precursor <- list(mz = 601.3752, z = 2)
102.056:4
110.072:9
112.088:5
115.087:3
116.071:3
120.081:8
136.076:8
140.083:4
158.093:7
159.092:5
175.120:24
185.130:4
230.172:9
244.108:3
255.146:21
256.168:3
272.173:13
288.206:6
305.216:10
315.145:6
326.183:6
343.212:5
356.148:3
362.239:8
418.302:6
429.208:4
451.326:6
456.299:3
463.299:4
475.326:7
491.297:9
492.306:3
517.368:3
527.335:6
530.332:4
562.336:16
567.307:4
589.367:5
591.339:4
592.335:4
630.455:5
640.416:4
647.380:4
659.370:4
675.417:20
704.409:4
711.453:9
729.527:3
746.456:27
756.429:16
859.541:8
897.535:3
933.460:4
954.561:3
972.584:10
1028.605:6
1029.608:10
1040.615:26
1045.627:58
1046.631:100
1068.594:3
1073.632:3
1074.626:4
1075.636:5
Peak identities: [(175.120, "y1"), (272.173, "y2"), (343.212, "y3"), (456.299, "y4"), (527.335, "y5"), (640.416, "y6"), (711.453, "y7"), (491.297, "b1"), (562.336, "b2"), (675.417, "b3"), (746.456, "b4"), (859.541, "b5"), (158.093, "y1-NH3"), (255.146, "y2-NH3"), (326.183, "y3-NH3"), (463.299, "a1"), (256.168, "int. ALA"), (112.088, "imm R-NH3"), (159.092, "imm W"), (305.216, "tag ion")]
Candidates, best first: {"(tmtpro)-WALALAPR": "99%"}
Modified residues: a TMTpro tag on the N-terminus
Molecular formula: C51[13C]7H93N13[15N]2O12
Matched intensity: 34%
Source protein: Metal transporter CNNM3 (Cnnm3, Q32NY4)
Organism: Mus musculus
Observed mass: 1200.736 Da

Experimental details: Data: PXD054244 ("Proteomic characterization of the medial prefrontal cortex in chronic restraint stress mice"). Species sampled: Mus musculus. Recorded for this sample: material: medial prefrontal cortex. Digest: trypsin. Acquisition was done on Orbitrap Fusion Lumos.